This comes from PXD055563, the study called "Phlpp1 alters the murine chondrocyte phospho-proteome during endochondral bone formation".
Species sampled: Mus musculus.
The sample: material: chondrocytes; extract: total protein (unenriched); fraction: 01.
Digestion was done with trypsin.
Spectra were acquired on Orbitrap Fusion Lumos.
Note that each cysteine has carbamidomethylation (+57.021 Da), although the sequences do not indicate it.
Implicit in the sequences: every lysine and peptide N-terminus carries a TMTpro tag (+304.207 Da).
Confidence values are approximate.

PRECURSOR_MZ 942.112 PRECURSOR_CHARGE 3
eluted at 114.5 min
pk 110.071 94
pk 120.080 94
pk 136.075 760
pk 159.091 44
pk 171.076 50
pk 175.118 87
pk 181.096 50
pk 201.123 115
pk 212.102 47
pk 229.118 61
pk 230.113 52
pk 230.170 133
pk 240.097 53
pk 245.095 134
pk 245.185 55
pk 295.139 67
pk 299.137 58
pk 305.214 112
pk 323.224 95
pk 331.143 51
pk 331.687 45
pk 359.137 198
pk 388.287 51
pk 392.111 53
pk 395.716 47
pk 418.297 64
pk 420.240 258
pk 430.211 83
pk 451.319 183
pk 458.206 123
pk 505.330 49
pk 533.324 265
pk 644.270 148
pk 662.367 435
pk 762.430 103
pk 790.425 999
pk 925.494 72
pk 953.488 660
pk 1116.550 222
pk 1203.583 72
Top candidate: DIEQYYSTQIDEM[+15.9949]PM[+15.9949]NVADLI (0.90)
Mods: oxidation on M13 and oxidation on M15
Molecular formula: C116[13C]7H191N25[15N]2O44S2
Backbone bonds with an ion: 8 of 20
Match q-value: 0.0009
Protein: Eukaryotic initiation factor 4A-III (Eif4a3, Q91VC3)
Taxon: Mus musculus
Measured neutral mass: 2823.314 Da
Stretches of unproven order: T8-D19
Fragment assignments:
pk 110.071 94 n/a
pk 120.080 94 n/a
pk 136.075 760 imm. Y
pk 159.091 44 n/a
pk 171.076 50 n/a
pk 175.118 87 n/a
pk 181.096 50 n/a
pk 201.123 115 internal-ID-CO
pk 212.102 47 internal-TQ-H2O
pk 229.118 61 internal-ID
pk 230.113 52 internal-TQ
pk 230.170 133 n/a
pk 240.097 53 n/a
pk 245.095 134 internal-M[+15.9949]P
pk 245.185 55 y2
pk 295.139 67 n/a
pk 299.137 58 n/a
pk 305.214 112 whole tag
pk 323.224 95 n/a
pk 331.143 51 n/a
pk 331.687 45 n/a
pk 359.137 198 internal-PM[+15.9949]N
pk 388.287 51 n/a
pk 392.111 53 internal-DEM[+15.9949]
pk 395.716 47 n/a
pk 418.297 64 n/a
pk 420.240 258 b1
pk 430.211 83 n/a
pk 451.319 183 n/a
pk 458.206 123 internal-PM[+15.9949]NV
pk 505.330 49 a2
pk 533.324 265 b2
pk 644.270 148 internal-PM[+15.9949]NVAD
pk 662.367 435 b3
pk 762.430 103 a4
pk 790.425 999 b4
pk 925.494 72 a5
pk 953.488 660 b5
pk 1116.550 222 b6
pk 1203.583 72 b7